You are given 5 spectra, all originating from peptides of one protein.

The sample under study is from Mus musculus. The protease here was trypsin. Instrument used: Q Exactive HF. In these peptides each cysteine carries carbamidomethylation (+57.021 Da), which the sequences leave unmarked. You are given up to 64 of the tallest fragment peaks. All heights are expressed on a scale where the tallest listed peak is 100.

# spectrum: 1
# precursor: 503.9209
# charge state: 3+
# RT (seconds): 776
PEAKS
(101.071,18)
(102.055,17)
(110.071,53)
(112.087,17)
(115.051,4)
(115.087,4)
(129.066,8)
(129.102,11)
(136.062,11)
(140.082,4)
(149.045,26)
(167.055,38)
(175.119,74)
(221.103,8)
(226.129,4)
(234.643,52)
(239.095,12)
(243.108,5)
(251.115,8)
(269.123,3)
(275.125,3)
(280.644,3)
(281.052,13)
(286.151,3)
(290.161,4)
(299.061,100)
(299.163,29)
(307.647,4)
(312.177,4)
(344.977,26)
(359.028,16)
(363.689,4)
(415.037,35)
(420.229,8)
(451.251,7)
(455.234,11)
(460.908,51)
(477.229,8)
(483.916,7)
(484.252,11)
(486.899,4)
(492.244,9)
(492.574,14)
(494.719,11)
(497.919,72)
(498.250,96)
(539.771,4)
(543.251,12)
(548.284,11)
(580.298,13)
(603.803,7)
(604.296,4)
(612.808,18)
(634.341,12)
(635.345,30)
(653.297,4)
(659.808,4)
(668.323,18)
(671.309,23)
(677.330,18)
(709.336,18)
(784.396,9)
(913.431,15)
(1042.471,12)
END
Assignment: EREQQIEEHRR
Match probability: 0.99
Explained peaks:
m/z 101.071: Imm-Q
m/z 102.055: a1+
m/z 110.071: Imm-H
m/z 112.087: Imm-R-NH3
m/z 175.119: y1+
m/z 226.129: y3-NH3++
m/z 234.643: y3++
m/z 269.123: b2-NH3+
m/z 286.151: b2+
m/z 290.161: y4-H2O++
m/z 299.163: y4++
m/z 363.689: y5++
m/z 420.229: y6++
m/z 451.251: y3-NH3+
m/z 460.908: y10+++
m/z 484.252: y7++
m/z 497.919: precursor-H2O+++
m/z 498.250: precursor-NH3+++
m/z 539.771: y8-NH3++
m/z 543.251: b4+
m/z 548.284: y8++
m/z 580.298: y4-NH3+
m/z 603.803: y9-H2O++
m/z 604.296: y9-NH3++
m/z 612.808: y9++
m/z 653.297: b5-H2O+
m/z 659.808: b10-NH3++
m/z 668.323: b10++
m/z 671.309: b5+
m/z 709.336: y5-NH3+
m/z 784.396: b6+
m/z 913.431: b7+
m/z 1042.471: b8+

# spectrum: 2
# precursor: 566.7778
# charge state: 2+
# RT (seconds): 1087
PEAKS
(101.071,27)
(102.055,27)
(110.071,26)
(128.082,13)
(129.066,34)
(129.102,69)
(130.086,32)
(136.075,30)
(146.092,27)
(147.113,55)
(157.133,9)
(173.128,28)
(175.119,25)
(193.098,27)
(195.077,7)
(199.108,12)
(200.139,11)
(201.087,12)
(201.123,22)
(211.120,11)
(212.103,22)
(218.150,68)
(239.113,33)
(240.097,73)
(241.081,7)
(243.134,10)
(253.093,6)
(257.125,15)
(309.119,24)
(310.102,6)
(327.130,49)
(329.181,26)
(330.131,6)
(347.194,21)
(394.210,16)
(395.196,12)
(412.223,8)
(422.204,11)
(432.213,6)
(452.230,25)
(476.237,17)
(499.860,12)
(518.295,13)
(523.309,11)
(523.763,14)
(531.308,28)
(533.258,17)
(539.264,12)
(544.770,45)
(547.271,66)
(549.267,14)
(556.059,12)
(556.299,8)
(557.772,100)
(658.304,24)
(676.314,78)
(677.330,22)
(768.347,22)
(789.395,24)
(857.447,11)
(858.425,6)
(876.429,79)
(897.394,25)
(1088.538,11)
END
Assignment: QQSLEAEEAK
Match probability: 0.99
Explained peaks:
m/z 101.071: a1+
m/z 102.055: Imm-E
m/z 129.102: y1-H2O+
m/z 130.086: y1-NH3+
m/z 147.113: y1+
m/z 200.139: y2-H2O+
m/z 201.087: EA internal
m/z 201.123: y2-NH3+
m/z 218.150: y2+
m/z 239.113: b2-H2O+
m/z 240.097: b2-NH3+
m/z 243.134: LE internal
m/z 257.125: b2+
m/z 327.130: b3-NH3+
m/z 329.181: y3-H2O+
m/z 330.131: EAE internal
m/z 347.194: y3+
m/z 395.196: y7++
m/z 476.237: y4+
m/z 547.271: y5+
m/z 557.772: precursor-H2O++
m/z 658.304: y6-H2O+
m/z 676.314: y6+
m/z 768.347: b7-H2O+
m/z 789.395: y7+
m/z 858.425: y8-H2O+
m/z 876.429: y8+
m/z 897.394: b8-H2O+

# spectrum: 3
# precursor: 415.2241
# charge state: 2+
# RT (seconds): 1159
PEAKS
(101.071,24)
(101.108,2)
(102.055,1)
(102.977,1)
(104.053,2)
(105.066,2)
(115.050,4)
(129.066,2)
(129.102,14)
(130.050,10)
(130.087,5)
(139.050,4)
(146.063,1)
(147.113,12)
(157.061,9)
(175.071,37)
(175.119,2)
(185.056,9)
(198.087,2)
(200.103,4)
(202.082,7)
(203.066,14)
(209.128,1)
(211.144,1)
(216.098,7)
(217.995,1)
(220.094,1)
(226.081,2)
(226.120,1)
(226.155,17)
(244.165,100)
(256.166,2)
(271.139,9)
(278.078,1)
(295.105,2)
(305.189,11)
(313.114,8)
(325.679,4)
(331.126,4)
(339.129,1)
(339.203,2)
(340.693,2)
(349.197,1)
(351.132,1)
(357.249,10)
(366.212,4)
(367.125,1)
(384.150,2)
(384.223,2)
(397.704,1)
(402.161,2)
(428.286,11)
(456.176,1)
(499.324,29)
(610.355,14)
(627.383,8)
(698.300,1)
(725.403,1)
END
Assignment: DSQAALPK
Match probability: 0.99
Explained peaks:
m/z 101.071: Imm-Q
m/z 101.108: Imm-K
m/z 129.102: y1-H2O+
m/z 130.087: y1-NH3+
m/z 147.113: y1+
m/z 175.071: a2+
m/z 185.056: b2-H2O+
m/z 198.087: SQ-H2O internal
m/z 200.103: QA internal
m/z 203.066: b2+
m/z 211.144: LP internal
m/z 216.098: SQ internal
m/z 226.155: y2-H2O+
m/z 244.165: y2+
m/z 256.166: AAL internal
m/z 271.139: QAA internal
m/z 313.114: b3-H2O+
m/z 331.126: b3+
m/z 349.197: y7-NH3++
m/z 357.249: y3+
m/z 384.150: b4-H2O+
m/z 384.223: QAAL internal
m/z 402.161: b4+
m/z 428.286: y4+
m/z 456.176: b5-NH3+
m/z 499.324: y5+
m/z 610.355: y6-NH3+
m/z 627.383: y6+

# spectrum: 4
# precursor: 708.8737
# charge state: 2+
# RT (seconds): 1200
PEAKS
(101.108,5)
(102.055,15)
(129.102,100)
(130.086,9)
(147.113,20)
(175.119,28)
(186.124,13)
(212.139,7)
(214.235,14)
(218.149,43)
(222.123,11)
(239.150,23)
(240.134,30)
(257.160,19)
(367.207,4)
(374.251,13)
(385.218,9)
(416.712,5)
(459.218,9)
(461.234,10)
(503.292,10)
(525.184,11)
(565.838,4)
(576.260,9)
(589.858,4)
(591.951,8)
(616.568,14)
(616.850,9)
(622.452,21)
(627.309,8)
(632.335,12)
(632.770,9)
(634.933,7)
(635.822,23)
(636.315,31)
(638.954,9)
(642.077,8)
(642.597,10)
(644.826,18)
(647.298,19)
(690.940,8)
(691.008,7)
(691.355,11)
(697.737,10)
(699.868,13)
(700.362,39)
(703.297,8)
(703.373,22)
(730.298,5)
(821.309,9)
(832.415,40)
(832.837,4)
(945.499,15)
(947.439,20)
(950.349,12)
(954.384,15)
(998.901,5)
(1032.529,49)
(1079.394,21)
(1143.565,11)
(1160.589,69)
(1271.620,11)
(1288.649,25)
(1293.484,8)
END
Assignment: KQQSLEAEEAKR
Match probability: 0.99
Explained peaks:
m/z 101.108: a1+
m/z 102.055: Imm-E
m/z 175.119: y1+
m/z 239.150: b2-H2O+
m/z 240.134: b2-NH3+
m/z 257.160: b2+
m/z 367.207: b3-H2O+
m/z 374.251: y3+
m/z 385.218: b3+
m/z 416.712: y7++
m/z 503.292: y4+
m/z 632.335: y5+
m/z 635.822: y11-H2O++
m/z 636.315: y11-NH3++
m/z 644.826: y11++
m/z 699.868: precursor-H2O++
m/z 700.362: precursor-NH3++
m/z 703.373: y6+
m/z 832.415: y7+
m/z 945.499: y8+
m/z 1032.529: y9+
m/z 1143.565: y10-NH3+
m/z 1160.589: y10+
m/z 1271.620: y11-NH3+
m/z 1288.649: y11+
Further peaks fit a co-eluting peptide: KGTGDCSDEEVDGKADGADAK, charge 3, m/z 708.97; its peaks: y1+ 147.113, b2+ 186.124, y2+ 218.149, b5+ 459.218, y5+ 461.234, y6+ 576.260, y7+ 647.298, b8+ 821.309, y10+ 947.439, b9+ 950.349, b10+ 1079.394, b12+ 1293.484

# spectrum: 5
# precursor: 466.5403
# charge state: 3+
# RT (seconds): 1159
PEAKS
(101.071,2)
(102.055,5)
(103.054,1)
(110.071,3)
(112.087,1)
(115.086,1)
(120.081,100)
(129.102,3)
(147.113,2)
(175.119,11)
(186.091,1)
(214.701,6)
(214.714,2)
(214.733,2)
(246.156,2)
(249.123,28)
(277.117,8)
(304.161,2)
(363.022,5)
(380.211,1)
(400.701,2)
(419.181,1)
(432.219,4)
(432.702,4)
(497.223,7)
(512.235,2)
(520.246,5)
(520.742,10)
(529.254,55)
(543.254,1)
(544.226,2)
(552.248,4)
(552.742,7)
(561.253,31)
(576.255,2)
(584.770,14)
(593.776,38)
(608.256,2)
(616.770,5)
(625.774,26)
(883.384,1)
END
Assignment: FEQERM[+15.9949]EQER
Match probability: 0.99
Explained peaks:
m/z 101.071: Imm-Q
m/z 102.055: Imm-E
m/z 112.087: Imm-R-NH3
m/z 120.081: Imm-F
m/z 175.119: y1+
m/z 249.123: a2+
m/z 277.117: b2+
m/z 304.161: y2+
m/z 400.701: y6-CH4SO++
m/z 419.181: b6++
m/z 432.219: y3+
m/z 432.702: y6++
m/z 497.223: y7++
m/z 543.254: y4-H2O+
m/z 552.248: y8-H2O++
m/z 552.742: y8-NH3++
m/z 593.776: y9-CH4SO++
m/z 616.770: y9-H2O++
m/z 625.774: y9++

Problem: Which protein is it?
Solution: Drebrin (Dbn1, Q9QXS6).

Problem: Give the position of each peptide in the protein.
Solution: DSQAALPK (72-79), FEQERMEQER (206-215), EREQQIEEHRR (227-237), KQQSLEAEEAKR (238-249), QQSLEAEEAK (239-248).

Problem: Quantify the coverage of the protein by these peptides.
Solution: Sequence coverage: 41/706 residues, 6%.